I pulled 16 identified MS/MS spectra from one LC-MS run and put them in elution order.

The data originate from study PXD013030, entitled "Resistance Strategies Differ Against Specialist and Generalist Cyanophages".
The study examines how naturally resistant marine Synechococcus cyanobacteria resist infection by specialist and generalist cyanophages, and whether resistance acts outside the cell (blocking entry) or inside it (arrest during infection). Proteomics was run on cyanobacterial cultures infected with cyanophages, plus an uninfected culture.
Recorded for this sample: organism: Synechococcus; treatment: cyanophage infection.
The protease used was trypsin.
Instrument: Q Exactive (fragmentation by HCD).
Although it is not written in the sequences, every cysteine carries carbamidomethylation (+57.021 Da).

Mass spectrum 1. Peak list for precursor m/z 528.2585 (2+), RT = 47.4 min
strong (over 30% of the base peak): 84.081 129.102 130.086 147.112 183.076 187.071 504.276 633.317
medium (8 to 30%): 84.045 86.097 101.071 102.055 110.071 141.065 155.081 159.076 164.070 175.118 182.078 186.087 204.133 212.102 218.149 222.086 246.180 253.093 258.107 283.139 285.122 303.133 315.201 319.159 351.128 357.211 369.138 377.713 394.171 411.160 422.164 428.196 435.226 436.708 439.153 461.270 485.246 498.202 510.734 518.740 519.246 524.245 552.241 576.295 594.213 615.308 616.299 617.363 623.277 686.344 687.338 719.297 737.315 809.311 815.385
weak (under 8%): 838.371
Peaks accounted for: 147.112 = y1 | 218.149 = y2 | 504.276 = y5 | 617.363 = y6 | 377.713 = y7++ | 435.226 = y8++ | 187.071 = b2 | 439.153 = b4 | 552.241 = b5 | 623.277 = b6 | 737.315 = b7 | 838.371 = b8 | 129.102 = y1-H2O | 130.086 = y1-NH3 | 303.133 = b6-H2O++ | 159.076 = a2 | 411.160 = a4 | 524.245 = a5 | 84.045 = immonium E-H2O | 84.081 = immonium K-NH3 | 86.097 = immonium L/I | 102.055 = immonium E | 110.071 = immonium H
Potential peptides:
1) GEDHIANTAK | 99%
Mods: none

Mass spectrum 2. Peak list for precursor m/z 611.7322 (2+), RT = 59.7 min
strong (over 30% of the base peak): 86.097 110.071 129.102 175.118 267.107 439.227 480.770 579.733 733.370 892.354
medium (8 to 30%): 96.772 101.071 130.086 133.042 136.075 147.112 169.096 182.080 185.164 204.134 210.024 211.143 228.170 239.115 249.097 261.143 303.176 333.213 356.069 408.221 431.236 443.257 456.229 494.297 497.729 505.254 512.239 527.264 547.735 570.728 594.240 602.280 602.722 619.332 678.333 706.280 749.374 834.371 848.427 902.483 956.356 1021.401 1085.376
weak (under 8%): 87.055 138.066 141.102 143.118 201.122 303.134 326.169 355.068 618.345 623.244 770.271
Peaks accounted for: 175.118 = y1 | 623.244 = y5 | 770.271 = y6 | 956.356 = y7 | 267.107 = b2 | 706.280 = y6-CH4SO | 892.354 = y7-CH4SO | 1021.401 = y8-CH4SO | 249.097 = b2-H2O | 239.115 = a2 | 579.733 = precursor-CH4SO++ | 602.722 = precursor-H2O++ | 110.071 = immonium H
Potential peptides:
1) HEWM[+15.9949]GEM[+15.9949]DR | 98%
Mods: oxidation on M4 and oxidation on M7

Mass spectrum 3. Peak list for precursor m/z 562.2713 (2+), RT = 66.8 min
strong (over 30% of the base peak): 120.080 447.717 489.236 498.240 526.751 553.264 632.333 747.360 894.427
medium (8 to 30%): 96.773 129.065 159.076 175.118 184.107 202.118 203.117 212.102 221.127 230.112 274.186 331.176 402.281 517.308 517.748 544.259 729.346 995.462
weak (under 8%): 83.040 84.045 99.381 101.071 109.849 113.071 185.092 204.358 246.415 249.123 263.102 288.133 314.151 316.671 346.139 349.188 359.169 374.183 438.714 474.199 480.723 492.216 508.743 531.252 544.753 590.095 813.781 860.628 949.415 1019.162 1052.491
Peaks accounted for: 175.118 = y1 | 274.186 = y2 | 402.281 = y3 | 517.308 = y4 | 632.333 = y5 | 316.671 = y5++ | 747.360 = y6 | 374.183 = y6++ | 894.427 = y7 | 447.717 = y7++ | 498.240 = y8++ | 1052.491 = y9 | 526.751 = y9++ | 129.065 = b2 | 230.112 = b3 | 949.415 = b9 | 729.346 = y6-H2O | 438.714 = y7-H2O++ | 489.236 = y8-H2O++ | 517.748 = y9-H2O++ | 212.102 = b3-H2O | 359.169 = b4-H2O | 474.199 = b5-H2O | 101.071 = a2 | 202.118 = a3 | 553.264 = precursor-H2O++ | 159.076 = internal GT | 221.127 = internal TF-CO | 249.123 = internal TF | 263.102 = internal FD | 120.080 = immonium F
Potential peptides:
1) AGTFDDDKVR | 99%
Mods: none

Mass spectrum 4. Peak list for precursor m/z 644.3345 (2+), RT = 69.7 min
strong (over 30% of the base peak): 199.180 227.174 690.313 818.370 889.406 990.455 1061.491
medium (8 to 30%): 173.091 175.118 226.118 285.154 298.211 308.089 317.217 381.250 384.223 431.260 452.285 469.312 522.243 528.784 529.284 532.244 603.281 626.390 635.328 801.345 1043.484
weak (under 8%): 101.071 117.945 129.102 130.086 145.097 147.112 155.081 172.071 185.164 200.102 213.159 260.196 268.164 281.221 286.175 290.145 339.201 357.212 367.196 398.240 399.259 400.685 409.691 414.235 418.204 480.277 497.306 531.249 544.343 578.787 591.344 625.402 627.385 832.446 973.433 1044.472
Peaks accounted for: 175.118 = y1 | 290.145 = y2 | 418.204 = y3 | 532.244 = y4 | 603.281 = y5 | 690.313 = y6 | 818.370 = y7 | 409.691 = y7++ | 889.406 = y8 | 990.455 = y9 | 1061.491 = y10 | 531.249 = y10++ | 227.174 = b2 | 298.211 = b3 | 399.259 = b4 | 801.345 = y7-NH3 | 400.685 = y7-H2O++ | 973.433 = y9-NH3 | 1043.484 = y10-H2O | 1044.472 = y10-NH3 | 522.243 = y10-H2O++ | 578.787 = y11-H2O++ | 381.250 = b4-H2O | 452.285 = b5-H2O | 199.180 = a2 | 635.328 = precursor-H2O++ | 145.097 = internal AT-CO | 155.081 = internal AT-H2O | 173.091 = internal AT | 200.102 = internal AQ | 268.164 = internal IAT-H2O | 286.175 = internal IAT | 357.212 = internal IATA | 101.071 = immonium Q
Potential peptides:
1) LIATAQSANQDR | 99%
Mods: none

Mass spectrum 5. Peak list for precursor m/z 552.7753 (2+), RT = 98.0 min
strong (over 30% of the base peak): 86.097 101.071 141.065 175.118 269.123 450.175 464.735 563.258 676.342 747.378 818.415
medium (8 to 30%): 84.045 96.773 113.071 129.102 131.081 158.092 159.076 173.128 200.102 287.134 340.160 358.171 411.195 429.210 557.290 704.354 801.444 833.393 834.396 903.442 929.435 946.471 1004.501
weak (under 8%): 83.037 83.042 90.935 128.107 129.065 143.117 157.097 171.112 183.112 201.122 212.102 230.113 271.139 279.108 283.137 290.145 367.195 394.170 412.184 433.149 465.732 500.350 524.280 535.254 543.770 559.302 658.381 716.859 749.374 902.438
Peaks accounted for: 175.118 = y1 | 290.145 = y2 | 450.175 = y3 | 563.258 = y4 | 676.342 = y5 | 747.378 = y6 | 818.415 = y7 | 946.471 = y8 | 159.076 = b2 | 287.134 = b3 | 358.171 = b4 | 429.210 = b5 | 158.092 = y1-NH3 | 433.149 = y3-NH3 | 464.735 = y8-H2O++ | 141.065 = b2-H2O | 269.123 = b3-H2O | 340.160 = b4-H2O | 411.195 = b5-H2O | 412.184 = b5-NH3 | 524.280 = b6-H2O | 131.081 = a2 | 543.770 = precursor-H2O++ | 200.102 = internal QA | 212.102 = internal TQ-H2O | 230.113 = internal TQ | 271.139 = internal QAA | 84.045 = immonium Q-NH3 | 86.097 = immonium L/I | 101.071 = immonium Q
Potential peptides:
1) GTQAALLCDR | 99%
Mods: only the fixed ones

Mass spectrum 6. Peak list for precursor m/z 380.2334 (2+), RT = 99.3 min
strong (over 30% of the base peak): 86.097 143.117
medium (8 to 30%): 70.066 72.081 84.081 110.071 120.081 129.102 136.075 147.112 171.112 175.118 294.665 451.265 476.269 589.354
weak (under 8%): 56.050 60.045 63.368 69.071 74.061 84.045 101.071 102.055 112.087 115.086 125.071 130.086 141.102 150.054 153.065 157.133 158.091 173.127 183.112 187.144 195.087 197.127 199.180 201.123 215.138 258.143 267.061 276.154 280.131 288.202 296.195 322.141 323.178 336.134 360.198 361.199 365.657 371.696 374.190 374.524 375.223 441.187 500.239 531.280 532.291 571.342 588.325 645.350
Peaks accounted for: 147.112 = y1 | 276.154 = y2 | 375.223 = y3 | 476.269 = y4 | 589.354 = y5 | 171.112 = b2 | 129.102 = y1-H2O | 130.086 = y1-NH3 | 258.143 = y2-H2O | 571.342 = y5-H2O | 143.117 = a2 | 173.127 = internal TV-CO | 183.112 = internal TV-H2O | 187.144 = internal LT-CO | 197.127 = internal LT-H2O | 201.123 = internal TV | 215.138 = internal LT | 72.081 = immonium V | 74.061 = immonium T | 84.045 = immonium E-H2O | 84.081 = immonium K-NH3 | 86.097 = immonium L/I | 102.055 = immonium E
Potential peptides:
1) GLLTVEK | 95%
Mods: none

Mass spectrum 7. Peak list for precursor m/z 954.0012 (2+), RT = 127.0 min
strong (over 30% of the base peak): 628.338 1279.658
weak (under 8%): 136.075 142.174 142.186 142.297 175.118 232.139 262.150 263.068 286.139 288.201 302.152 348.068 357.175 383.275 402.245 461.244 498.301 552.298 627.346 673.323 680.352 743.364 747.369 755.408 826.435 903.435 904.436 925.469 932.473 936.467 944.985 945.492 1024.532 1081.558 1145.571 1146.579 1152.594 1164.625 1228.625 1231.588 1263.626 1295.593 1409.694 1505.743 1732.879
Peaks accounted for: 175.118 = y1 | 232.139 = y2 | 402.245 = y4 | 628.338 = y6 | 743.364 = y7 | 1024.532 = y10 | 1081.558 = y11 | 1152.594 = y12 | 1409.694 = y14 | 383.275 = b3 | 498.301 = b4 | 627.346 = b5 | 755.408 = b6 | 826.435 = b7 | 1164.625 = b11 | 1279.658 = b12 | 1505.743 = b14 | 1732.879 = b17 | 1263.626 = y13-NH3 | 680.352 = b13-NH3++ | 944.985 = precursor-H2O++ | 945.492 = precursor-NH3++ | 357.175 = internal EAVG
Potential peptides:
1) LIRDEQAGPLADPEAVGR | 99%
Mods: none

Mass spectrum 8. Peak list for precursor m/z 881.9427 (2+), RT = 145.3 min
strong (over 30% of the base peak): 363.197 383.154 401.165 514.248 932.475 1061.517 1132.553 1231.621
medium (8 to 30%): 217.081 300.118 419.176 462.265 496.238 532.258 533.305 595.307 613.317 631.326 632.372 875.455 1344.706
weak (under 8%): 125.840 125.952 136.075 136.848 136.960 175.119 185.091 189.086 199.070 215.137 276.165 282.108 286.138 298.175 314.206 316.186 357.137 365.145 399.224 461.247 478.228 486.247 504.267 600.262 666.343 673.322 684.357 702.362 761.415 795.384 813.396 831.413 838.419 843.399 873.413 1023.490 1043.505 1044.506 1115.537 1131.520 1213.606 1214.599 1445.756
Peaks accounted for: 175.119 = y1 | 276.165 = y2 | 363.197 = y3 | 462.265 = y4 | 533.305 = y5 | 632.372 = y6 | 761.415 = y7 | 875.455 = y8 | 932.475 = y9 | 1061.517 = y10 | 1132.553 = y11 | 1231.621 = y12 | 1344.706 = y13 | 1445.756 = y14 | 217.081 = b2 | 419.176 = b4 | 532.258 = b5 | 631.326 = b6 | 702.362 = b7 | 831.413 = b8 | 1131.520 = b11 | 1043.505 = y10-H2O | 1115.537 = y11-NH3 | 1213.606 = y12-H2O | 1214.599 = y12-NH3 | 199.070 = b2-H2O | 300.118 = b3-H2O | 401.165 = b4-H2O | 514.248 = b5-H2O | 613.317 = b6-H2O | 684.357 = b7-H2O | 813.396 = b8-H2O | 189.086 = a2 | 504.267 = a5 | 215.137 = internal TI | 298.175 = internal TTI-H2O | 314.206 = internal TIV | 316.186 = internal TTI | 399.224 = internal EVAV | 1044.506 = y10-H2O M+1
Potential peptides:
1) DTTTIVAEGNEVAVSTR | 99%
Mods: none

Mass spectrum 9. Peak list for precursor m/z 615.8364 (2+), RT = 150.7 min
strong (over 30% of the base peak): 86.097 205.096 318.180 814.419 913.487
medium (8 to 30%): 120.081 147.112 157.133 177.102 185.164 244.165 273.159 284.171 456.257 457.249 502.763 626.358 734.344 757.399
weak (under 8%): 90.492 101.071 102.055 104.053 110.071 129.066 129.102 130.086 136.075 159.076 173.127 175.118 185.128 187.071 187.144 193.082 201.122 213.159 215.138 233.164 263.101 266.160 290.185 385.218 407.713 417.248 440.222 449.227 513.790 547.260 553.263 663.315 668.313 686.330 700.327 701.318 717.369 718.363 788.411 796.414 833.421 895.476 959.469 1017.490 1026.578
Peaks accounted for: 147.112 = y1 | 284.171 = y2 | 385.218 = y3 | 456.257 = y4 | 626.358 = y6 | 757.399 = y7 | 814.419 = y8 | 407.713 = y8++ | 913.487 = y9 | 457.249 = y9++ | 1026.578 = y10 | 513.790 = y10++ | 205.096 = b2 | 318.180 = b3 | 417.248 = b4 | 129.102 = y1-H2O | 130.086 = y1-NH3 | 266.160 = y2-H2O | 796.414 = y8-H2O | 895.476 = y9-H2O | 177.102 = a2 | 290.185 = a3 | 157.133 = internal LA-CO | 185.128 = internal LA | 185.164 = internal IV-CO | 213.159 = internal IV | 86.097 = immonium L/I | 104.053 = immonium M | 110.071 = immonium H | 120.081 = immonium F
Potential peptides:
1) GFIVGMGLATHK | 99%
Mods: none

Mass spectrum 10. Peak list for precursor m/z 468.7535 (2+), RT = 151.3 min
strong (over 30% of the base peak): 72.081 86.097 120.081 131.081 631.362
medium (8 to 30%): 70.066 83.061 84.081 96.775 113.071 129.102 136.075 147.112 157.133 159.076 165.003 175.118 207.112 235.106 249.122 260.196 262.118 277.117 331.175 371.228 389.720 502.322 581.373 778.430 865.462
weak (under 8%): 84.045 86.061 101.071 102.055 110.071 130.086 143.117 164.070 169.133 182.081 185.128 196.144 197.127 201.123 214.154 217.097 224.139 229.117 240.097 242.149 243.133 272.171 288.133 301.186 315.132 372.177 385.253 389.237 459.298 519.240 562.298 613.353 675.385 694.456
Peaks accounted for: 147.112 = y1 | 260.196 = y2 | 389.237 = y3 | 502.322 = y4 | 631.362 = y5 | 778.430 = y6 | 389.720 = y6++ | 865.462 = y7 | 159.076 = b2 | 129.102 = y1-H2O | 130.086 = y1-NH3 | 371.228 = y3-H2O | 613.353 = y5-H2O | 288.133 = b3-H2O | 131.081 = a2 | 207.112 = internal SF-CO | 217.097 = internal SF-H2O | 235.106 = internal SF | 243.133 = internal EI | 249.122 = internal FE-CO | 277.117 = internal FE | 372.177 = internal EIE | 519.240 = internal FEIE | 84.045 = immonium E-H2O | 84.081 = immonium K-NH3 | 86.097 = immonium L/I | 102.055 = immonium E | 120.081 = immonium F
Potential peptides:
1) ASFEIELK | 99%
Mods: none

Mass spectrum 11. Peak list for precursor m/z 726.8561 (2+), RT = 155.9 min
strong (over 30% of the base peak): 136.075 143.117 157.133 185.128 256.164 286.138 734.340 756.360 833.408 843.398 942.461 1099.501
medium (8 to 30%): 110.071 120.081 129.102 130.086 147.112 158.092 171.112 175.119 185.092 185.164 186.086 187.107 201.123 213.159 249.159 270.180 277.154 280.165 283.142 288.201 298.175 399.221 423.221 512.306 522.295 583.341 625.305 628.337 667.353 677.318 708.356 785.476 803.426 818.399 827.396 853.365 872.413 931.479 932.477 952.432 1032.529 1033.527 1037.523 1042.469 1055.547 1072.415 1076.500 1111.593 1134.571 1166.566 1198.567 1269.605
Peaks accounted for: 175.119 = y1 | 288.201 = y2 | 803.426 = y7 | 1037.523 = y9 | 1166.566 = y10 | 186.086 = b2 | 932.477 = y8-H2O | 625.305 = y11-H2O++ | 158.092 = a2 | 120.081 = immonium F
Potential peptides:
1) NATESFTIEGDLR | 90%
Mods: none

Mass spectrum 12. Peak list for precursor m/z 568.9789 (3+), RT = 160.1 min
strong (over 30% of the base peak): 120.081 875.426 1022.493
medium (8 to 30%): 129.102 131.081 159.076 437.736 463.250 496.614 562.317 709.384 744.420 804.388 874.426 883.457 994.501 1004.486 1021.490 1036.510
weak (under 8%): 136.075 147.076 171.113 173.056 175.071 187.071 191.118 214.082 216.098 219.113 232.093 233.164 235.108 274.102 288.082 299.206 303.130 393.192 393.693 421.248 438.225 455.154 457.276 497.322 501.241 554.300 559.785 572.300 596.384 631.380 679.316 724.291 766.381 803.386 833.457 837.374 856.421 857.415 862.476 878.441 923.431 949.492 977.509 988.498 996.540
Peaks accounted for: 463.250 = y4 | 562.317 = y5 | 709.384 = y6 | 596.384 = b5 | 883.457 = b8 | 996.540 = b9 | 129.102 = y1-H2O | 288.082 = internal GDD | 120.081 = immonium F
Potential peptides:
1) RVQLVGDDLFVTNTK | 90%
Mods: none

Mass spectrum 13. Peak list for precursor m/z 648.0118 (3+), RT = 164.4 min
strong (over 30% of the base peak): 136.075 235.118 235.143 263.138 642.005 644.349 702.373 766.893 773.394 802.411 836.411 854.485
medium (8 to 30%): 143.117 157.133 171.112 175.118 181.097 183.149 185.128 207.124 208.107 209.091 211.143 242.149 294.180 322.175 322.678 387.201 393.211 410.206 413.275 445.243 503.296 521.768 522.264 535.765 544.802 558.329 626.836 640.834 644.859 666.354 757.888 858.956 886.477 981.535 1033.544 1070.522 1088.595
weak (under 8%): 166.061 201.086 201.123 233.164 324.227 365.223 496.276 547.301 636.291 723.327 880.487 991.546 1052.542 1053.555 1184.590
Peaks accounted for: 175.118 = y1 | 547.301 = y5 | 644.349 = y6 | 322.678 = y6++ | 854.485 = y8 | 991.546 = y9 | 496.276 = y9++ | 1088.595 = y10 | 544.802 = y10++ | 644.859 = y12++ | 702.373 = y13++ | 766.893 = y14++ | 802.411 = y15++ | 858.956 = y16++ | 757.888 = y14-H2O++ | 208.107 = b2-H2O | 209.091 = b2-NH3 | 322.175 = b3-NH3 | 393.211 = b4-NH3 | 636.291 = b6-H2O | 723.327 = b7-H2O | 836.411 = b8-H2O | 1070.522 = b10-H2O | 535.765 = b10-H2O++ | 640.834 = b12-H2O++ | 642.005 = precursor-H2O+++ | 157.133 = internal LA-CO | 183.149 = internal PL-CO | 185.128 = internal LA | 201.086 = internal AE | 201.123 = internal SL | 207.124 = internal PH-CO | 211.143 = internal PL | 235.118 = internal PH
Potential peptides:
1) QPLAEDSLPHPLPPAGFR | 99%
Mods: none

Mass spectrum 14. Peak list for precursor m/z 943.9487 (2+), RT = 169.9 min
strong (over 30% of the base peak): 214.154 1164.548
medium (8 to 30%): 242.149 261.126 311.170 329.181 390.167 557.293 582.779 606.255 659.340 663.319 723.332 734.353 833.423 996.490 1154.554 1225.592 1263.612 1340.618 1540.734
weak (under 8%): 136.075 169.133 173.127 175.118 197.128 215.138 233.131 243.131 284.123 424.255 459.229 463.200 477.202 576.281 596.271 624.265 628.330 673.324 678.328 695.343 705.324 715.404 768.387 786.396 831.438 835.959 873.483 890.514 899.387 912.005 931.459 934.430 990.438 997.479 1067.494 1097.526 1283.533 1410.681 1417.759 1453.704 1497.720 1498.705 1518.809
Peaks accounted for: 175.118 = y1 | 678.328 = y6 | 1067.494 = y9 | 1164.548 = y10 | 582.779 = y10++ | 1263.612 = y11 | 1410.681 = y12 | 1497.720 = y13 | 261.126 = b2 | 390.167 = b3 | 477.202 = b4 | 624.265 = b5 | 723.332 = b6 | 197.128 = b2-CH4SO | 606.255 = b5-H2O | 659.340 = b6-CH4SO | 705.324 = b6-H2O | 233.131 = a2 | 596.271 = a5 | 695.343 = a6 | 136.075 = immonium Y
Potential peptides:
1) M[+15.9949]LESFVPPYESTVTDR | 90%
Mods: oxidation on M1

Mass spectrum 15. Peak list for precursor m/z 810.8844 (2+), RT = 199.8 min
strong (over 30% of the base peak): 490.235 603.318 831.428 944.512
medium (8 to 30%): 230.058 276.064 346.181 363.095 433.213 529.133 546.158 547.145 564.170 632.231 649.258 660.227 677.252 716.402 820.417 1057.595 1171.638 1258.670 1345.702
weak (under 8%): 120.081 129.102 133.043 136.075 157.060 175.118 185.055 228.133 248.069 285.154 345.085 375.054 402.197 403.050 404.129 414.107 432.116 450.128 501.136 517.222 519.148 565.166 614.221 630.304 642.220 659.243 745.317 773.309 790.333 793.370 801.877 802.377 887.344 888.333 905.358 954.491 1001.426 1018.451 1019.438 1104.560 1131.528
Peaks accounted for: 175.118 = y1 | 346.181 = y3 | 433.213 = y4 | 490.235 = y5 | 603.318 = y6 | 716.402 = y7 | 831.428 = y8 | 944.512 = y9 | 1057.595 = y10 | 1171.638 = y11 | 1258.670 = y12 | 1345.702 = y13 | 276.064 = b2 | 363.095 = b3 | 450.128 = b4 | 564.170 = b5 | 677.252 = b6 | 790.333 = b7 | 905.358 = b8 | 1018.451 = b9 | 1131.528 = b10 | 345.085 = b3-H2O | 432.116 = b4-H2O | 546.158 = b5-H2O | 547.145 = b5-NH3 | 659.243 = b6-H2O | 660.227 = b6-NH3 | 773.309 = b7-NH3 | 887.344 = b8-H2O | 888.333 = b8-NH3 | 1001.426 = b9-NH3 | 133.043 = a1 | 248.069 = a2 | 649.258 = a6 | 801.877 = precursor-H2O++ | 228.133 = internal NI | 402.197 = internal SSNI | 802.377 = precursor-H2O++ M+1
Potential peptides:
1) CDSSNILDILGSGNR | 99%
Mods: only the fixed ones

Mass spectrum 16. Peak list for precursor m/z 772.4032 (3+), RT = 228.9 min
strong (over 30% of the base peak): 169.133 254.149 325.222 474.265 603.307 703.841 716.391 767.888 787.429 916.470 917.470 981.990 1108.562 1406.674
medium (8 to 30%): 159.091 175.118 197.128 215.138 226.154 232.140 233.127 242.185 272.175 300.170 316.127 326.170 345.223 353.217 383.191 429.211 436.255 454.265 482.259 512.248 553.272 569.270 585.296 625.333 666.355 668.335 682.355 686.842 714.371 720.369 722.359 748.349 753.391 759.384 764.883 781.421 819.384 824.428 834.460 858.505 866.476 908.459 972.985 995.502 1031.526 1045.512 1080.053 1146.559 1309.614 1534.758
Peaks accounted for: 175.118 = y1 | 232.140 = y2 | 345.223 = y3 | 474.265 = y4 | 603.307 = y5 | 716.391 = y6 | 787.429 = y7 | 916.470 = y8 | 1045.512 = y9 | 1146.559 = y10 | 1309.614 = y11 | 1406.674 = y12 | 703.841 = y12++ | 1534.758 = y13 | 767.888 = y13++ | 824.428 = y14++ | 917.470 = y15++ | 981.990 = y16++ | 1031.526 = y17++ | 1080.053 = y18++ | 720.369 = y18+++ | 1108.562 = y19++ | 254.149 = b3 | 353.217 = b4 | 482.259 = b5 | 668.335 = b6 | 781.421 = b7 | 764.883 = b13++ | 585.296 = y5-H2O | 908.459 = y15-H2O++ | 972.985 = y16-H2O++ | 226.154 = a3 | 325.222 = a4 | 454.265 = a5 | 169.133 = internal PV-CO | 197.128 = internal PV | 242.185 = internal LK | 272.175 = internal WL-CO | 300.170 = internal WL | 316.127 = internal EW | 326.170 = internal PVE | 383.191 = internal GPVE | 429.211 = internal EWL | 512.248 = internal PVEW | 625.333 = internal PVEWL | 159.091 = immonium W
Potential peptides:
1) VGPVEWLKPYTEEALEELGR | 99%
Mods: none